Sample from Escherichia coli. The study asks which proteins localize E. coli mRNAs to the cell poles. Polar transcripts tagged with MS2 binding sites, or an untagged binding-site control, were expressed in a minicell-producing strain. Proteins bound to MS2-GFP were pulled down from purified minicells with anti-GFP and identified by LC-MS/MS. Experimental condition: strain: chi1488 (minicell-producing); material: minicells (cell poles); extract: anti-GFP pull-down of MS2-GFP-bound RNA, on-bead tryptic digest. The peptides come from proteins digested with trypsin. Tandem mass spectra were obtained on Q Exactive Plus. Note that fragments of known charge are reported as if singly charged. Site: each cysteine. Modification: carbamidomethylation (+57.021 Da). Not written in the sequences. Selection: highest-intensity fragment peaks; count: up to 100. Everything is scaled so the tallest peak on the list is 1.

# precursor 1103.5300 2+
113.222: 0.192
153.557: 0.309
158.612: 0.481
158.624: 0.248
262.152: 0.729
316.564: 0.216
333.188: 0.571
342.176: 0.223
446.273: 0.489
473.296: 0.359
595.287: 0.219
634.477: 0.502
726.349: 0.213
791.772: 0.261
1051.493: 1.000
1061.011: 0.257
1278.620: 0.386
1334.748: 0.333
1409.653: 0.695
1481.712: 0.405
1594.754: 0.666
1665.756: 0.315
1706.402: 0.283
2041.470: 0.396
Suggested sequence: INNAGAANAMNLCCTALLASR
Estimated confidence: 0.99
Theoretical neutral mass: 2205.0453 Da | Error: +0.1 ppm | Share of listed intensity explained: 56% | Bond coverage: 10 of 20 | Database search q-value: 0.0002 | From protein: Glycerol-3-phosphate acyltransferase (plsB, P58130) | Protein positions: 516-536 | Protein's organism: Escherichia coli | Neutral mass: 2205.045 Da | Order taken from the database: I1-N3, A4-A6, N11-L12, C13-L17, S20-R21
Fragment matches: 262.15: y2, 333.19: y3, 342.18: b3, 446.27: y4, 595.29: b7-NH3, 726.35: b8, 1051.49: y9, 1278.62: y11, 1409.65: y12, 1594.75: y14, 1665.76: y15